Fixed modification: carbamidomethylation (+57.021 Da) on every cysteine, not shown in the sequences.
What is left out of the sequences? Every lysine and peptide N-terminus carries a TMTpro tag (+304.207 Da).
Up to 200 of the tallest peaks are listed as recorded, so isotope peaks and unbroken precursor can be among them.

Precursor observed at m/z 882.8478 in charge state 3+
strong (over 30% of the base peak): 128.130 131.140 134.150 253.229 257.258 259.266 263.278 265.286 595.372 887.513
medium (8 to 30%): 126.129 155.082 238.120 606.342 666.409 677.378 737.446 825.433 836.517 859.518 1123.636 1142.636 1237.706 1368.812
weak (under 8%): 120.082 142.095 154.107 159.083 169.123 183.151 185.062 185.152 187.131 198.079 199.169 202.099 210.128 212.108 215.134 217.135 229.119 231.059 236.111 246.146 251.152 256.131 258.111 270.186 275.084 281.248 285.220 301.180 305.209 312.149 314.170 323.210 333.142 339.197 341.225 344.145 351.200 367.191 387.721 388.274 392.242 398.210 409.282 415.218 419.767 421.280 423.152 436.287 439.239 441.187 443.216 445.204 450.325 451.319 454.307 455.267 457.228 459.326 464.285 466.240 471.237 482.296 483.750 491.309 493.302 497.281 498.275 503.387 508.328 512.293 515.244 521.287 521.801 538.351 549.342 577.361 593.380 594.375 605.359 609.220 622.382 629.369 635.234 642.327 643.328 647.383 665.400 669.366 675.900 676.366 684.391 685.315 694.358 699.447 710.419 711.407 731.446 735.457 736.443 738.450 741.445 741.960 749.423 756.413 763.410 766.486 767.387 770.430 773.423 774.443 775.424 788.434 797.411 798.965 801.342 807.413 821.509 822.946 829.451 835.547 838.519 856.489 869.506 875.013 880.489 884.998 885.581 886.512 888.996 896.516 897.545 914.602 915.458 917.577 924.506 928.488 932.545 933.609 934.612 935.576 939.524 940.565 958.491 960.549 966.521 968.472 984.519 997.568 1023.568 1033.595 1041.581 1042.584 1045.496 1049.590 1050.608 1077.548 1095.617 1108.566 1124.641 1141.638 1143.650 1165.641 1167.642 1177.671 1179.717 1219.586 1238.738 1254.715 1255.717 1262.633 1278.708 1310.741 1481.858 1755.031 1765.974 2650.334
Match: SVDAPLPGTLLLDDVVAAGSK
Confidence: 0.99
Other possibilities: none
Theoretical neutral mass: 2645.5137 Da; Backbone bonds with an ion: 18 of 20; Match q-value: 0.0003; Source protein: Medium-chain acyl-CoA ligase ACSF2, mitochondrial (Acsf2, G3HBE7); Residues: 218-238; Species: Cricetulus griseus; Precursor neutral mass: 2645.522 Da; Peptide ends: one end was not made by the enzyme; Stretches of unproven order: P5-L6, P7-G8
Identified fragments: 451.319 y(1), 538.351 y(2), 595.372 y(3), 666.409 y(4), 737.446 y(5), 836.517 y(6), 935.576 y(7), 1050.608 y(8), 1165.641 y(9), 1278.708 y(10), 392.242 b(1), 491.309 b(2), 606.342 b(3), 677.378 b(4), 887.513 b(6), 1041.581 b(8), 1142.636 b(9), 1255.717 b(10), 1368.812 b(11), 577.361 y(3)-H2O, 917.577 y(7)-H2O, 756.413 b(5)-H2O, 869.506 b(6)-H2O, 1023.568 b(8)-H2O, 1237.706 b(10)-H2O, 859.518 a(6), 155.082 internal PG, 229.119 internal LD, 231.059 internal DD, 238.120 internal PGT-H2O, 256.131 internal PGT, 314.170 internal DVV, 344.145 internal LDD, 443.216 internal LDDV, 457.228 internal LLDD, 482.296 internal PGTLL, 126.129 reporter ion, 128.130 reporter ion, 131.140 reporter ion, 134.150 reporter ion, 738.450 y(5) 13C, 1042.584 b(8) 13C

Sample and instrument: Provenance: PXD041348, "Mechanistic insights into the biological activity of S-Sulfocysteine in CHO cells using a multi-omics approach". The sample was obtained from Cricetulus griseus. Sample details: run type: fraction series; strain: CHO-K1 GS; material: cells; extract: tryptic peptides, high pH reversed-phase fraction; fraction: fraction 3. Protein cleavage by trypsin. What were the spectra measured on? timsTOF Pro.